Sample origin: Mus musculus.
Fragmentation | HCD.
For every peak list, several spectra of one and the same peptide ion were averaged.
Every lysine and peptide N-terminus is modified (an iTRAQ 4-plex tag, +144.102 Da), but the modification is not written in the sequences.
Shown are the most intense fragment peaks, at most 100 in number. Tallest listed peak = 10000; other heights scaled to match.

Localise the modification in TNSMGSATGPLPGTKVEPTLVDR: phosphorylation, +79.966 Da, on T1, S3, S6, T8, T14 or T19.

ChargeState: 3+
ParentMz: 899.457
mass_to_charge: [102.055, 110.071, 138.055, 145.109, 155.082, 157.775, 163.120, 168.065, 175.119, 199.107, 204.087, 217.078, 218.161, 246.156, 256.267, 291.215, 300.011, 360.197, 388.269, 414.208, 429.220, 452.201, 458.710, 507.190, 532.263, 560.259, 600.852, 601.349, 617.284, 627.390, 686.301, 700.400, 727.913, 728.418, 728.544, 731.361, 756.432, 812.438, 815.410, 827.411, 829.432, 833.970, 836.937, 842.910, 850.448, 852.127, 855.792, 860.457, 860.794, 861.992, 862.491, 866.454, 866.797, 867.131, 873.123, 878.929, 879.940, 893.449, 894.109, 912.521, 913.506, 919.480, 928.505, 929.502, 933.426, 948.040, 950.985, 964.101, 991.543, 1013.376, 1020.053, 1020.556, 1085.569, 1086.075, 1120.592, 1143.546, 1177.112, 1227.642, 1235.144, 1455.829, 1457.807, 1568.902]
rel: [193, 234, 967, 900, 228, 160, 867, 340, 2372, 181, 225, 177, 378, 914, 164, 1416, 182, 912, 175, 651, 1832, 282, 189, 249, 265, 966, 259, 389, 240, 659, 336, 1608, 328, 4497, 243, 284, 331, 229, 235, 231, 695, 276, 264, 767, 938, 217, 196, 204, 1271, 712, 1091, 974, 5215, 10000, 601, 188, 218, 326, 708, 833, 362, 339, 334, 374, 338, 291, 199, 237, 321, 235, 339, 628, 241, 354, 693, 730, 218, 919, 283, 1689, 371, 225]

S3 fits b1 at 246.156 and b2 at 360.197; the alternative, T1, fails to. When tested against y18^2 at 991.543, y19^2 at 1020.053 and y20^2 at 1085.569, the placement at S3 holds and the placement at S6 does not. Putting the modification on S3 matches y16^2 at 912.521, y18^2 at 991.543 and y19^2 at 1020.053; putting it on T8 does not. Site: S3. Peptide: TNS(+79.97)MGSATGPLPGTKVEPTLVDR.

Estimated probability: 98%
Peak identities: 867.131 is precursor-H3PO4^3 13C, 866.797 is precursor-H3PO4^3, 728.418 is y12^2, 175.119 is y1, 429.220 is b3-H3PO4, 1455.829 is y12, 700.400 is y6, 862.491 is y15^2 13C, 560.259 is b4-H3PO4, 246.156 is b1, 360.197 is b2, 145.109 is whole tag, 912.521 is y16^2, 1143.546 is b11-H3PO4, 861.992 is y15^2, 829.432 is y7, 627.390 is int(PGTKV), 1020.556 is y19^2 13C, 218.161 is a1, 929.502 is y8 13C, 1086.075 is y20^2 13C, 1020.053 is y19^2, 933.426 is b9-H3PO4, 928.505 is y8, 756.432 is int(PGTKVE), 893.449 is precursor-H2O^3, 991.543 is y18^2, 948.040 is y17^2, 600.852 is y9^2, 1085.569 is y20^2, 617.284 is b5-H3PO4, 1013.376 is b9-H2O, 155.082 is int(GP), 1568.902 is y13, 1177.112 is y22-H3PO4^2, 102.055 is E immonium, 199.107 is int(PT)